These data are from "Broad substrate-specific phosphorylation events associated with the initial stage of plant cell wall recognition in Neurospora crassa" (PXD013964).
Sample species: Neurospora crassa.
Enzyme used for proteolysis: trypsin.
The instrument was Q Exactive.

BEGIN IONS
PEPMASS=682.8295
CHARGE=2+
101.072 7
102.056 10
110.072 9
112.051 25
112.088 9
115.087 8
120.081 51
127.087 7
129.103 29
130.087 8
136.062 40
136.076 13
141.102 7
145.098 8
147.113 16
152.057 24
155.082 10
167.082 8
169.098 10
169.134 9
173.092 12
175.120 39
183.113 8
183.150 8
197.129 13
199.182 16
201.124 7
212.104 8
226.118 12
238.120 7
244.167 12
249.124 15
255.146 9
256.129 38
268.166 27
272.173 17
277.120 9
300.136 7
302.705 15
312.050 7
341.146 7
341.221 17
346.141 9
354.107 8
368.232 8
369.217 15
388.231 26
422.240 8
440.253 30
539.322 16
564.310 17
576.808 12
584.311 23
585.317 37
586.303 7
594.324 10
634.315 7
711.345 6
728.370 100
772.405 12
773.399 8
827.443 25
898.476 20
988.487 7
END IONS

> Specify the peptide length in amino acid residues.
Peptide length = 14 residues.

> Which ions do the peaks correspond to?
imm. R-NH3 112.088 | a2 145.098 | b2-H2O 155.082 | b2 173.092 | y1 175.120 | internal PGA 226.118 | b3-H3PO4 256.129 | internal AVP 268.166 | internal PGAD 341.146 | b3 354.107 | b4-H3PO4 369.217 | y4 388.231 | b5-H3PO4 440.253 | b6-H3PO4 539.322 | y8-NH3 711.345 | y8 728.370 | y9 827.443 | y10 898.476

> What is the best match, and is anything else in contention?
  TAT[Phospho]LAVPGADAAAR [95%]

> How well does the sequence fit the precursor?
Against the calculated m/z of 682.8321, the error is -3.8 ppm.

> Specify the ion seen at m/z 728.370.
m/z 728.370 represents y8, namely the last 8 residues (PGADAAAR), charge 1+.

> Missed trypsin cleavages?
The peptide contains none.